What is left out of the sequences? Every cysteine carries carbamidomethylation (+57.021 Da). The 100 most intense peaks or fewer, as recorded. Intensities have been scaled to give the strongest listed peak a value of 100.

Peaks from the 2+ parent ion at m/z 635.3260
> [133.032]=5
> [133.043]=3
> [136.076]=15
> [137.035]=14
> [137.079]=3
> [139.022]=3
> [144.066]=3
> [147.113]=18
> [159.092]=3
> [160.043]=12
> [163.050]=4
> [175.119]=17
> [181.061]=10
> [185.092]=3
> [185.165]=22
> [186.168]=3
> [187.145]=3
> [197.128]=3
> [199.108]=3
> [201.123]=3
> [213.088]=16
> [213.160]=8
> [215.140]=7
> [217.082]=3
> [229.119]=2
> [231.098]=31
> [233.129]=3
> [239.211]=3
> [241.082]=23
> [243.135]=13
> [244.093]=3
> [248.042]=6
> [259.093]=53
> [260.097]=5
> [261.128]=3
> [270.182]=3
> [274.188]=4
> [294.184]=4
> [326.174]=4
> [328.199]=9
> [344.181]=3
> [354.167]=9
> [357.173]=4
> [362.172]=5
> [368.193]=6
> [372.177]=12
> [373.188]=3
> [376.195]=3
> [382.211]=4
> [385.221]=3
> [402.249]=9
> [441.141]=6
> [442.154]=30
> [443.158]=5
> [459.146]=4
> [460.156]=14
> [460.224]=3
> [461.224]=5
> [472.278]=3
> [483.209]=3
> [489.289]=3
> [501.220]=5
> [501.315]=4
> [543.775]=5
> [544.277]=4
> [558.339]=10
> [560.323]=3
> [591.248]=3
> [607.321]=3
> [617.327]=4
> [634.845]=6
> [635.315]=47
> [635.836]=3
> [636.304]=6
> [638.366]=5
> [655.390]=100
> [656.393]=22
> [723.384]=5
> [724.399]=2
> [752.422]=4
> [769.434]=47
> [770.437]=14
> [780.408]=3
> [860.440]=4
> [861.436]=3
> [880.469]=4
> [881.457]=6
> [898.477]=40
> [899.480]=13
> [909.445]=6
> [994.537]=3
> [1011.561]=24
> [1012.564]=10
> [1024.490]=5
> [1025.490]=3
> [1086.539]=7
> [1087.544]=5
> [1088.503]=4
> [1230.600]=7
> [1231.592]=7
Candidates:
1. (+42.01)-SELENPGVQVR [0.80]
Observed mass: 1268.637 Da
Annotated peaks: y1 175.119 | EL-CO internal 215.140 | a2 231.098 | b2-H2O 241.082 | EL internal 243.135 | EN internal 244.093 | b2 259.093 | b2 isotope 260.097 | y2 274.188 | y6²⁺ 328.199 | a3 344.181 | b3-H2O 354.167 | NPGV internal 368.193 | b3 372.177 | PGVQ internal 382.211 | y7²⁺ 385.221 | y3 402.249 | b4-H2O 483.209 | b4 501.220 | y4 501.315 | y5 558.339 | y6-NH3 638.366 | y6 655.390 | y6 isotope 656.393 | y7 769.434 | y7 isotope 770.437 | y8-H2O 880.469 | y8-NH3 881.457 | y8 898.477 | y8 isotope 899.480 | y9-NH3 994.537 | y9 1011.561 | y9 isotope 1012.564

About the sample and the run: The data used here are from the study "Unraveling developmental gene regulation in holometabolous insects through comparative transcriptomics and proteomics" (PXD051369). Organism of origin: Bombyx mori. Experimental condition: material: whole animal; time: pupa, day 3 post-pupation; stage: pupa. Proteolytic enzyme: trypsin. MS/MS on Orbitrap Exploris 480, fragmentation by HCD.